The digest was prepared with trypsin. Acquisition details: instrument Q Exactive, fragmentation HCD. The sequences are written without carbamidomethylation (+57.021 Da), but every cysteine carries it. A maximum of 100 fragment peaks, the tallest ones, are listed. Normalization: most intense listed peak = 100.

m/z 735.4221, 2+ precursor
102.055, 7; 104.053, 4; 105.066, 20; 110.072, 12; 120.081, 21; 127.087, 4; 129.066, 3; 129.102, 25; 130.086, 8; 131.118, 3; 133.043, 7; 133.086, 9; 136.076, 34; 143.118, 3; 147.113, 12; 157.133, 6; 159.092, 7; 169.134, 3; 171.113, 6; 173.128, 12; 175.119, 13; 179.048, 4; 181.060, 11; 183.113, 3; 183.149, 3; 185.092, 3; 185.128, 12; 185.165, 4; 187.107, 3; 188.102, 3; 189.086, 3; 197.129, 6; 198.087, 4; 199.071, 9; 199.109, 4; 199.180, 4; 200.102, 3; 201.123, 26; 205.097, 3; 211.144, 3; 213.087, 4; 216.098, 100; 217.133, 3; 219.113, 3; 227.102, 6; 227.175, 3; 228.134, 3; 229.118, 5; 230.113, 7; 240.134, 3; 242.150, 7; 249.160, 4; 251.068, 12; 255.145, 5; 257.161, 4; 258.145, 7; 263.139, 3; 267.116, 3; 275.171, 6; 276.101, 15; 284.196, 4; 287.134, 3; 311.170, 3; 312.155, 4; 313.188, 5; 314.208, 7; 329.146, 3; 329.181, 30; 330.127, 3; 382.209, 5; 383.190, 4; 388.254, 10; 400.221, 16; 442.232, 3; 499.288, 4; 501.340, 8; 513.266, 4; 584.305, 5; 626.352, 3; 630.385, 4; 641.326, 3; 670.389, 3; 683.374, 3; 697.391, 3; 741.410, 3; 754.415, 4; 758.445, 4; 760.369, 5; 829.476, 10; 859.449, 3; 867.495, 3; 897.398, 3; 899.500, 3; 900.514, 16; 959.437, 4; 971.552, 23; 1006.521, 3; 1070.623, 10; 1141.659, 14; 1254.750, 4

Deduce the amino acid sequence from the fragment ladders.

For the precursor at m/z 735.4221 in charge state 2+, the neutral mass is 1468.830 Da.

The y ladder begins at 19.018 (water plus a proton) and is read from the C-terminus:
y1 147.113: +128.095 = K
y2 275.171: +128.058 = Q
y3 388.254: +113.083 = L/I
y4 501.340: +113.086 = L/I
y5 630.385: +129.045 = E
y6 758.445: +128.060 = Q
y7 829.476: +71.031 = A
y8 900.514: +71.038 = A
y9 971.552: +71.038 = A
y10 1070.623: +99.071 = V
y11 1141.659: +71.036 = A
y12 1254.750: +113.091 = L/I
Gap from the last y ion to MH+: 215.09 = a mass that would fit N + T, or Q + S

Starting from a proton (1.007), the b series reads from the N-terminus:
b2 216.098: +215.091 = a mass that would fit N + T, or Q + S
b3 329.181: +113.083 = L/I
b4 400.221: +71.040 = A
b5 499.288: +99.067 = V

What the steps support is [215.091 Da]LAVAAAQELLQK; they leave the rest open. Mass does not tell L from I, so L stands for either.

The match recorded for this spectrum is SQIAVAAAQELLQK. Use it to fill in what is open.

215.091: SQ, 215.091 by calculation
Whole peptide: calculated 1468.825 Da, measured 1468.830.

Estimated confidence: very strong
Peak annotations: 147.113 y1, 275.171 y2, 388.254 y3, 501.340 y4, 630.385 y5, 758.445 y6, 829.476 y7, 900.514 y8, 971.552 y9, 1070.623 y10, 1141.659 y11, 1254.750 y12, 216.098 b2, 329.181 b3, 400.221 b4, 499.288 b5, 129.102 y1-H2O, 130.086 y1-NH3, 257.161 y2-H2O, 258.145 y2-NH3, 741.410 y6-NH3, 198.087 b2-H2O, 199.071 b2-NH3, 311.170 b3-H2O, 312.155 b3-NH3, 382.209 b4-H2O, 383.190 b4-NH3, 188.102 a2, 143.118 internal AV-CO, 157.133 internal IA-CO, 171.113 internal AV, 185.128 internal IA, 199.180 internal LL-CO, 200.102 internal AQ, 227.175 internal LL, 242.150 internal QI, 284.196 internal IAV, 313.188 internal QIA, 329.146 internal AQE, 442.232 internal AQEL, 102.055 imm(E)